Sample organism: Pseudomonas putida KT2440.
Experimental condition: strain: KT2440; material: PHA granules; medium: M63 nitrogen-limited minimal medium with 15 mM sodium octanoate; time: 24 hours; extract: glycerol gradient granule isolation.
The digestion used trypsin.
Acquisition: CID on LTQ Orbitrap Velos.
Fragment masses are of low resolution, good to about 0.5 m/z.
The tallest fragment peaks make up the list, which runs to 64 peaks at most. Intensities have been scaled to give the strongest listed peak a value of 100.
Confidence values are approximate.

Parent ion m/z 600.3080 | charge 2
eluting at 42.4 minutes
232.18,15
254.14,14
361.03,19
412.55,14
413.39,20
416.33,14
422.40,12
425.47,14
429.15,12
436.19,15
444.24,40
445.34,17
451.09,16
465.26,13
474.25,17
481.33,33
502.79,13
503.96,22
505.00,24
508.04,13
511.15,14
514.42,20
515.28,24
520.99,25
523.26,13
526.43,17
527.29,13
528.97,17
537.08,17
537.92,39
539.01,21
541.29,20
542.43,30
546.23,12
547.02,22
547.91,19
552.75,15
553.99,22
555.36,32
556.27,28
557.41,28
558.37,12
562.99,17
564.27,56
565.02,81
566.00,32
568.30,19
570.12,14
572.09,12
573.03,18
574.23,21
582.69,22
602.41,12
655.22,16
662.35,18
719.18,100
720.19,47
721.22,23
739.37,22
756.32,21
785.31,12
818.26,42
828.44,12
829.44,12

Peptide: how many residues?
12 residues.

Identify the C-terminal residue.
R, arginine.

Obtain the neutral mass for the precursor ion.
1198.601 Da = 2 × (m/z − 1.00728).

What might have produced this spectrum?
GPVQVGFAPDGR
Conf.: 99%
Competing matches: -

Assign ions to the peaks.
232.18	y2
444.24	y4
515.28	y5
662.35	y6
719.18	y7
818.26	y8
254.14	b3
481.33	b5
756.32	b8
739.37	b8-NH3
445.34	y4 isotope
720.19	y7 isotope

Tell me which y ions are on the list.
y2, y4, y5, y6, y7 and y8.